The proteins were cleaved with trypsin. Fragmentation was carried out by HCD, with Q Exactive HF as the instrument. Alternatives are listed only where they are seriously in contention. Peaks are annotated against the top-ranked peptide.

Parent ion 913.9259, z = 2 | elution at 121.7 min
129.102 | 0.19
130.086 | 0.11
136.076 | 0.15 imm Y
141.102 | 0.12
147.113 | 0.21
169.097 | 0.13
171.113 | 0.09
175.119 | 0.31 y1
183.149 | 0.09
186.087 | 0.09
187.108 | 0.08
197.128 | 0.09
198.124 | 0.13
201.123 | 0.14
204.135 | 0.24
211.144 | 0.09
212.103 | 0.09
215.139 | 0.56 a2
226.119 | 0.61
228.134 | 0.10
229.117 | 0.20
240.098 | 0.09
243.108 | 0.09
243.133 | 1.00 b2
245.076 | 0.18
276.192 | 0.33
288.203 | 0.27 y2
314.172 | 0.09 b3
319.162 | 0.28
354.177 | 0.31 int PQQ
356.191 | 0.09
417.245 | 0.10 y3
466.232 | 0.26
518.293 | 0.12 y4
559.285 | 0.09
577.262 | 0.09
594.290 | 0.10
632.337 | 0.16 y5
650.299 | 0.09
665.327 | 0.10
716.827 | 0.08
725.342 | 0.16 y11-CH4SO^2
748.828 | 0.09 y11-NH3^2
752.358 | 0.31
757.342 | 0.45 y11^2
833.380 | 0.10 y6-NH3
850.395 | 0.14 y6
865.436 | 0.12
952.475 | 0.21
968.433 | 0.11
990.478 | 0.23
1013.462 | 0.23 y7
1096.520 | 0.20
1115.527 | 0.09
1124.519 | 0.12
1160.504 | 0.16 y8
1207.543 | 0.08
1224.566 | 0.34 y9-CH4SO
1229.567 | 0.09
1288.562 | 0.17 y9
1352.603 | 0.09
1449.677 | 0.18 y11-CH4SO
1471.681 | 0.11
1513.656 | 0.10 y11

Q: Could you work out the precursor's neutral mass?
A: It is 1825.837 Da, since (m/z − 1.00728) × 2 gives that value.

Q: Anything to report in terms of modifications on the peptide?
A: Yes, oxidation on M7 and dioxidation on W9.

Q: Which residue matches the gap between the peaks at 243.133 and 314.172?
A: It works out to 71.039, which fits alanine (A) (residue mass 71.037).

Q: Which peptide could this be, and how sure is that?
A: {"LEAPQQM(ox)YW(diox)NTELR": "high"}